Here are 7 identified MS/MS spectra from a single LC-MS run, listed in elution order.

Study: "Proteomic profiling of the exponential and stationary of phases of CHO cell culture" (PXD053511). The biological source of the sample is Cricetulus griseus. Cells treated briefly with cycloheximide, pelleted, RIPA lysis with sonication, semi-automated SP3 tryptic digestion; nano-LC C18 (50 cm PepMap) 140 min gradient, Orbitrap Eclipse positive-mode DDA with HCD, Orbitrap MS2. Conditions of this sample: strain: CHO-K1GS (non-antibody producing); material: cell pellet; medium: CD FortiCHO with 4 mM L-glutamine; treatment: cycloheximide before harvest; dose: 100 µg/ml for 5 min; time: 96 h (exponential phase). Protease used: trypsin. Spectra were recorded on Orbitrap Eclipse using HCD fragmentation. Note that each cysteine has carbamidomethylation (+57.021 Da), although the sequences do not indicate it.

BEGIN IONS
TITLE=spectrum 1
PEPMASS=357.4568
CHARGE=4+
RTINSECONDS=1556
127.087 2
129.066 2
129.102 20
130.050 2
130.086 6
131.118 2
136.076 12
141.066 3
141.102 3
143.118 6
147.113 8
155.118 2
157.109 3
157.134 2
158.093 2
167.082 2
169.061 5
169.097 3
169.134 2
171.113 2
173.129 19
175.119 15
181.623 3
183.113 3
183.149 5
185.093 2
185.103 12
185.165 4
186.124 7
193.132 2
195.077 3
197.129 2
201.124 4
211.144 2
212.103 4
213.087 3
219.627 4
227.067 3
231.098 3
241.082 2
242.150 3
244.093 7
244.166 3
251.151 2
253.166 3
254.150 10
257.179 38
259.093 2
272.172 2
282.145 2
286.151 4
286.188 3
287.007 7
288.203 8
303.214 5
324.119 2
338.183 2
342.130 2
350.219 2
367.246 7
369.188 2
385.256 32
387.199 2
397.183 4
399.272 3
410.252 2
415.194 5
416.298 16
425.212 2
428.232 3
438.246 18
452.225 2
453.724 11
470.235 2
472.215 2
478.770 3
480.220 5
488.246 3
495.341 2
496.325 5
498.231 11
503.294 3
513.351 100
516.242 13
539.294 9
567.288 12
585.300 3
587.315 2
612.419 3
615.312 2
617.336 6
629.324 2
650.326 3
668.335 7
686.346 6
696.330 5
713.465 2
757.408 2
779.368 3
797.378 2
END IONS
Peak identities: y1 +K at 147.113, y2 +R at 303.214, y3 +L at 416.298, y4 +P at 513.351, y4++ at 257.179, y5 +V at 612.419, y6 +T at 713.465, b5 at 585.300, y1-H2O at 129.102, y1-NH3 at 130.086, y2-NH3 at 286.188, y3-NH3 at 399.272, y4-H2O at 495.341, y4-NH3 at 496.325, b2-H2O at 169.061, b3-H2O at 282.145, b4-H2O at 438.246, b4-H2O++ at 219.627, b5-H2O at 567.288, b6-H2O at 696.330, b7-H2O at 797.378, internal PLR at 367.246, internal REE-H2O at 397.183, internal REE at 415.194, internal REET at 516.242
What it could be:
* EGIREETVPLRK	0.99
Molecular formula: C61H107N19O20; Matched intensity: 47%

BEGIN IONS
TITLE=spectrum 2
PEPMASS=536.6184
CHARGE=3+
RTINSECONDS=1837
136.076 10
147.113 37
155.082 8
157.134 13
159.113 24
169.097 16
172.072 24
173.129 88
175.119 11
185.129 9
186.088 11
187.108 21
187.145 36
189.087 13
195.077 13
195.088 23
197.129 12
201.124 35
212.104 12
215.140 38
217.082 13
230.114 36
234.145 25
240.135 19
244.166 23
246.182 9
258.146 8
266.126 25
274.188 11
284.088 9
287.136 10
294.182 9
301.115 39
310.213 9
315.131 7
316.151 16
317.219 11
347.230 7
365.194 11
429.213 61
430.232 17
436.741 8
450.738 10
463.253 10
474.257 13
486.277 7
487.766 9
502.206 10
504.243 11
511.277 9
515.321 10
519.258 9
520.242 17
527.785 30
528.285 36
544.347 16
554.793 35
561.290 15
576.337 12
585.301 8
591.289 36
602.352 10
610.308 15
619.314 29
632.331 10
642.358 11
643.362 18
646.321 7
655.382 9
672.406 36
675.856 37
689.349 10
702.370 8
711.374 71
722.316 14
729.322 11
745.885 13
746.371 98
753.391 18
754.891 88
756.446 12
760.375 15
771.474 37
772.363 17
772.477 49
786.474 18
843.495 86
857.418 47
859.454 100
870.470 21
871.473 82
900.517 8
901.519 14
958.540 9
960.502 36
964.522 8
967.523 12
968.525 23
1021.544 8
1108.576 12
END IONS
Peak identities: y1 +K at 147.113, y2 +S at 234.145, y3 +L at 347.230, y5 +PA at 515.321, y6 +S at 602.352, y9 +PHQ at 964.522, y10 +G at 1021.544, y10++ at 511.277, y11 +S at 1108.576, y11++ at 554.793, y12++ +E at 619.314, y13++ +L at 675.856, y14++ +A at 711.374, y15++ +S at 754.891, b2 +VS at 187.108, b3 +A at 258.146, y4-NH3++ at 201.124, y9-NH3++ at 474.257, y12-H2O++ at 610.308, y14-H2O++ at 702.370, y15-H2O++ at 745.885, y15-NH3++ at 746.371, b2-H2O at 169.097, b3-H2O at 240.135, a2 at 159.113
What it could be:
* VSALESGPHQSPALSK	0.99
Molecular formula: C69H114N20O24; Matched intensity: 29%; Organism: Cricetulus griseus
Probably mixed in: LGREEPAMSMDANGK [z=3] - y5 at 504.243, b5 at 585.301, y7 at 722.316, b7 at 753.391

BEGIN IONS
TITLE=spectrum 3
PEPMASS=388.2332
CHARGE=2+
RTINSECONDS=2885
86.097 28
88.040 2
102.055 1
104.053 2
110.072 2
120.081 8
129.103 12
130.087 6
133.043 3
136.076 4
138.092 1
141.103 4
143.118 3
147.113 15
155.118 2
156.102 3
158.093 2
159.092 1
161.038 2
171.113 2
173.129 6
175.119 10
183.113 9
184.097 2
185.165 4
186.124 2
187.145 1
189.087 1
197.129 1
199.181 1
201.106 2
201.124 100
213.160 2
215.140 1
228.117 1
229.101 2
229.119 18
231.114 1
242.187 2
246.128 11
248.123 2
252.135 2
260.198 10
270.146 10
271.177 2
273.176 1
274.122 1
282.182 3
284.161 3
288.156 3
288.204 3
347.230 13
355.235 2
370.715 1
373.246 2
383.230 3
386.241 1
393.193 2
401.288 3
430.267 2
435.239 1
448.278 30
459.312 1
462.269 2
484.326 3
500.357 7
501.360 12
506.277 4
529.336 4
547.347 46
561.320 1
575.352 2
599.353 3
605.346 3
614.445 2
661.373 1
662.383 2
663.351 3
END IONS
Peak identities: y1 +K at 147.113, y2 +L at 260.198, y3 +S at 347.230, y4 +T at 448.278, y5 +V at 547.347, b2 +DL at 229.119, y1-H2O at 129.103, y1-NH3 at 130.087, y2-H2O at 242.187, y4-H2O at 430.267, y5-H2O at 529.336, a1 at 88.040, a2 at 201.124, internal LV-CO at 185.165, internal TS at 189.087, internal LV at 213.160, internal VTS-H2O at 270.146, internal VTS at 288.156, immonium L/I at 86.097
What it could be:
* DLVTSLK	0.99
Molecular formula: C34H62N8O12; Matched intensity: 65%

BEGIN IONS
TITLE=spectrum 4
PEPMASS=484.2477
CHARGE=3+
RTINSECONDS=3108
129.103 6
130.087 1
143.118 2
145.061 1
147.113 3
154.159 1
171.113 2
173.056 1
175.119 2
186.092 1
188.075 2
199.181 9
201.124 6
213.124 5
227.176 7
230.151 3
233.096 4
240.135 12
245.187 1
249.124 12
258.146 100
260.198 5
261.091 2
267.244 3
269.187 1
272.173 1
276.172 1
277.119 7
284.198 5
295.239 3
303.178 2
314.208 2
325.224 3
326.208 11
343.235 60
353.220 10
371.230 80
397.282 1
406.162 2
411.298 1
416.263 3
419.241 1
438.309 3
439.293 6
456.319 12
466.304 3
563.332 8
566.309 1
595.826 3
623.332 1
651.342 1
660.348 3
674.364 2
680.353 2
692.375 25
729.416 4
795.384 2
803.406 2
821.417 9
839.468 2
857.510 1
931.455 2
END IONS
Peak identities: y1 +K at 147.113, y2 +I at 260.198, y7 at 729.416, y8 +K at 857.510, y11++ +GEF at 595.826, y12++ +E at 660.348, b2 +ME at 261.091, y1-H2O at 129.103, y1-NH3 at 130.087, y12-H2O++ at 651.342, a2 at 233.096
What it could be:
* MEGEFKGPSIDIK	0.90
Molecular formula: C64H103N15O21S; Matched intensity: 7%
Probably mixed in: FEEFLQR [z=2] - y1 at 175.119, b2 at 277.119, y2 at 303.178, b3 at 406.162, y3 at 416.263, y4 at 563.332, y5 at 692.375, y6 at 821.417

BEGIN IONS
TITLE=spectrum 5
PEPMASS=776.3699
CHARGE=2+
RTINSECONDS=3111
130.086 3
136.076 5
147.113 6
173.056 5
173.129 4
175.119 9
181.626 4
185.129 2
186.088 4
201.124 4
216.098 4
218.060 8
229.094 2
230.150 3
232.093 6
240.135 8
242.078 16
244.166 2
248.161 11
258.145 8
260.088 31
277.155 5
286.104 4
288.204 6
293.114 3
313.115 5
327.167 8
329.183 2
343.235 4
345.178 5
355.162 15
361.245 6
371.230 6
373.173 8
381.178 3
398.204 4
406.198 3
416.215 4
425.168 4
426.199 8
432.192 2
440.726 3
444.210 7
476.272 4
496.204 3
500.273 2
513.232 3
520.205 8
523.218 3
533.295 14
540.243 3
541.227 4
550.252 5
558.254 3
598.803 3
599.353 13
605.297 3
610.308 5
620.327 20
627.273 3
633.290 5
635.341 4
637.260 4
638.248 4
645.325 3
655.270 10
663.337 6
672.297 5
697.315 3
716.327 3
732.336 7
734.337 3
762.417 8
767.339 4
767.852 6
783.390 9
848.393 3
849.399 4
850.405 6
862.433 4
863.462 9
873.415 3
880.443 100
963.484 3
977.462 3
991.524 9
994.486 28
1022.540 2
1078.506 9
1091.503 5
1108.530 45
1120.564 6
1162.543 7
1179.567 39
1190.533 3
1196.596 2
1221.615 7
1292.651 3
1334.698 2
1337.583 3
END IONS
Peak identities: y1 +K at 147.113, y2 +T at 248.161, y3 +I at 361.245, y4 +D at 476.272, y5 +G at 533.295, y6 +S at 620.327, y7 +Y at 783.390, y8 +P at 880.443, y8++ at 440.726, y9 +N at 994.486, y10 +N at 1108.530, y11 +A at 1179.567, y12 +L at 1292.651, b2 +DG at 173.056, b3 +S at 260.088, b4 +L at 373.173, b5 +A at 444.210, b6 +N at 558.254, b7 +N at 672.297, y1-NH3 at 130.086, y2-H2O at 230.150, y3-H2O at 343.235, y8-H2O at 862.433, y9-NH3 at 977.462, y10-NH3 at 1091.503, y11-NH3 at 1162.543, b3-H2O at 242.078, b4-H2O at 355.162, b5-H2O at 426.199, b6-H2O at 540.243, b6-NH3 at 541.227, b7-NH3 at 655.270, a3 at 232.093, a4 at 345.178, a5 at 416.215, p-NH3++ at 767.852, internal SL-CO at 173.129, internal LA at 185.129, internal AN at 186.088, internal SL at 201.124, internal NN at 229.094, internal GSL-H2O at 240.135, internal GSL at 258.145, internal GSLA at 329.183, internal PYSGD at 520.205, internal PYSGDI at 633.290, immonium Y at 136.076
What it could be:
* DGSLANNPYSGDITK	0.99
Molecular formula: C65H102N18O26; Matched intensity: 68%; Organism: Cricetulus griseus

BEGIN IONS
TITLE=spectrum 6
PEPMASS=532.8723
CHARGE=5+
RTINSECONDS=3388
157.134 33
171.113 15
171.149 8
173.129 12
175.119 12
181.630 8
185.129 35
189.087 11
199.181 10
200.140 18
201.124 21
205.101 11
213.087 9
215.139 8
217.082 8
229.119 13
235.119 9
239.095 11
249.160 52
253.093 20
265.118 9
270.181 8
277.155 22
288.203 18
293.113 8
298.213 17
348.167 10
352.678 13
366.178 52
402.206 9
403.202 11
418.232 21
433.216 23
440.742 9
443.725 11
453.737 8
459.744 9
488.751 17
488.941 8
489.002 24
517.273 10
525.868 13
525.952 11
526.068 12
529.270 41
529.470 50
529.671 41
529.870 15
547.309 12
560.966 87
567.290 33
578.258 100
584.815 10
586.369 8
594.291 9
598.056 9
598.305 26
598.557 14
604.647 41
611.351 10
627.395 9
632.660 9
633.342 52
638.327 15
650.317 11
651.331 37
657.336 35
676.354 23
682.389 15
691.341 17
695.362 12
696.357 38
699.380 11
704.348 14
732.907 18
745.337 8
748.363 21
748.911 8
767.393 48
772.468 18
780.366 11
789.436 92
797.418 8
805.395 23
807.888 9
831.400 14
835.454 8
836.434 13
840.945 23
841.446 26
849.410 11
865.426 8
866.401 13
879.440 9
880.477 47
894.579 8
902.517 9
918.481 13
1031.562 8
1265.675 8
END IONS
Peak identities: y1 +R at 175.119, y5 at 567.290, y6 +H at 704.348, y6++ at 352.678, y7 +T at 805.395, y7++ at 403.202, y8 +I at 918.481, y8++ at 459.744, y9 +L at 1031.562, y10++ +H at 584.815, y11 +P at 1265.675, y11++ at 633.342, y13++ +AK at 732.907, y13+++ at 488.941, y15++ +SE at 840.945, y15+++ at 560.966, y16+++ +M at 604.647, y17+++ +T at 638.327, y18+++ +G at 657.336, b2 +HD at 253.093, b3 +I at 366.178, b5 +PD at 578.258, b6 +L at 691.341, b7 +G at 748.363, b8 +T at 849.410, b3-H2O at 348.167, b8-H2O at 831.400, p-H2O^5 at 529.270, p-NH3^5 at 529.470, p-NH3^5 13C at 529.671, p-NH3^5 13C2 at 529.870, y15++ 13C at 841.446
What it could be:
* HDIPDLGTMSEAKPHLITHGFTSR	0.99
Molecular formula: C116H182N34O36S; Matched intensity: 43%; Organism: Cricetulus griseus
Probably mixed in: YIIEGLTEK [z=2] - b2 at 277.155, y5 at 547.309, y6 at 676.354, y7 at 789.436, y8 at 902.517

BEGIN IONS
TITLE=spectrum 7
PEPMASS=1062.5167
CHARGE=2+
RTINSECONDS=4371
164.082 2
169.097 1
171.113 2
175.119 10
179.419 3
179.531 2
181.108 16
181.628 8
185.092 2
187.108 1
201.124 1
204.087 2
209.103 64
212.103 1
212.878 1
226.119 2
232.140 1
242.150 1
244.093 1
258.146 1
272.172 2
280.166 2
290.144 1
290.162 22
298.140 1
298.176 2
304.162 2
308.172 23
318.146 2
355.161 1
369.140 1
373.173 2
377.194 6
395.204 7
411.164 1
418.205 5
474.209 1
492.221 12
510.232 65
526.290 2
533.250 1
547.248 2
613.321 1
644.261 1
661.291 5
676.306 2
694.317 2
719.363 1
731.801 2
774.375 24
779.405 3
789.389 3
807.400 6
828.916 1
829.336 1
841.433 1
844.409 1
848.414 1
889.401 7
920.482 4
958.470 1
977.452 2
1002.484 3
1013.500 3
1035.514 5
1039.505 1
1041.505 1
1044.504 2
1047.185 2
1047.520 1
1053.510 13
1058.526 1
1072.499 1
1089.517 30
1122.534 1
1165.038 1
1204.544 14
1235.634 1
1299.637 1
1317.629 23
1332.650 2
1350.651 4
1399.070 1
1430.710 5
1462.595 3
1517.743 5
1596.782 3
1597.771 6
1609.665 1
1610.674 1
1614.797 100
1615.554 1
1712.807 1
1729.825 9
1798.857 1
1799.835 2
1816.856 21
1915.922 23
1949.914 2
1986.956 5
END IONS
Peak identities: y1 +R at 175.119, y2 +E at 304.162, y3 +N at 418.205, y4 +E at 547.248, y5 +N at 661.291, y6 +L at 774.375, y7 +D at 889.401, y8 +L at 1002.484, y9 +S at 1089.517, y10 +D at 1204.544, y11 +L at 1317.629, y12 +I at 1430.710, y13 +S at 1517.743, y14 +P at 1614.797, y15 +D at 1729.825, y16 +S at 1816.856, y17 +V at 1915.922, y17++ at 958.470, y18 +A at 1986.956, b2 +HA at 209.103, b3 +V at 308.172, b4 +S at 395.204, b5 +D at 510.232, b7 +PS at 694.317, b8 +I at 807.400, b9 +L at 920.482, b10 +D at 1035.514, b11 +S at 1122.534, b12 +L at 1235.634, b13 +D at 1350.651, b15++ +LN at 789.389, b18 +ENE at 1949.914, y5-NH3 at 644.261, y9-NH3 at 1072.499, y14-H2O at 1596.782, y14-NH3 at 1597.771, y15-NH3 at 1712.807, y16-H2O at 1798.857, y16-NH3 at 1799.835, b3-H2O at 290.162, b4-H2O at 377.194, b5-H2O at 492.221, b7-H2O at 676.306, b13-H2O at 1332.650, a2 at 181.108, a8 at 779.405, p-H2O++ at 1053.510, internal VS-H2O at 169.097, internal AV at 171.113, internal PS at 185.092, internal VS at 187.108, internal SI at 201.124, internal NE at 244.093, internal AVS at 258.146, internal PSI-H2O at 280.166, internal PSI at 298.176, internal AVSD at 373.173, internal PSILD at 526.290, internal PSILDS at 613.321
What it could be:
* HAVSDPSILDSLDLNENER	0.99
Molecular formula: C88H142N26O35; Matched intensity: 90%; Organism: Cricetulus griseus